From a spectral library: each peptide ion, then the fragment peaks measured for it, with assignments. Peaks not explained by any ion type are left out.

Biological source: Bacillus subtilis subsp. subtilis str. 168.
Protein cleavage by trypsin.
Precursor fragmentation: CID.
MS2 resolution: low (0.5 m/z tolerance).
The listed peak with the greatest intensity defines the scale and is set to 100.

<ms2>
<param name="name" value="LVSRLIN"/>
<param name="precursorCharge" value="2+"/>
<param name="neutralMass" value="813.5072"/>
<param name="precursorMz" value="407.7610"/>
<mz>133.02 185.13 213.12 398.90 569.43 602.43 603.44 682.53 683.60 701.55</mz>
<intensity>8 20 24 40 4 100 18 47 13 2</intensity>
<ion>"y1" "a2" "b2" "p-18^2" "b5" "y5" "y5 13C" "b6" "b6 13C" "y6"</ion>
</ms2>
Conf.: 99%